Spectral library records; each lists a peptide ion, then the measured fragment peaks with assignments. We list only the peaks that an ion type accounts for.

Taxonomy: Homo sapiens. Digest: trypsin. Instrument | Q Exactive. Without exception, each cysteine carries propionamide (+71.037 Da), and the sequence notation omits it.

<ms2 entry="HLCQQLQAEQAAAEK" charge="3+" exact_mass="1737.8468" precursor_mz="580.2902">
<peak_list>
  <Peak peak_mz="84.045" intensity="42" label="immonium E-H2O"/>
  <Peak peak_mz="84.081" intensity="35" label="immonium K-NH3"/>
  <Peak peak_mz="86.097" intensity="100" label="immonium L/I"/>
  <Peak peak_mz="101.071" intensity="39" label="immonium Q"/>
  <Peak peak_mz="102.055" intensity="12" label="immonium E"/>
  <Peak peak_mz="110.071" intensity="22" label="immonium H"/>
  <Peak peak_mz="129.102" intensity="59" label="y_1-H2O"/>
  <Peak peak_mz="147.113" intensity="25" label="y_1"/>
  <Peak peak_mz="251.150" intensity="11" label="b_2"/>
  <Peak peak_mz="258.144" intensity="12" label="y_2-H2O"/>
  <Peak peak_mz="276.152" intensity="7" label="y_2"/>
  <Peak peak_mz="347.191" intensity="7" label="y_3"/>
  <Peak peak_mz="418.228" intensity="8" label="y_4"/>
  <Peak peak_mz="425.195" intensity="7" label="b_3"/>
  <Peak peak_mz="489.268" intensity="9" label="y_5"/>
  <Peak peak_mz="553.254" intensity="33" label="b_4"/>
  <Peak peak_mz="681.312" intensity="46" label="b_5"/>
</peak_list>
</ms2>
Confidence: 99%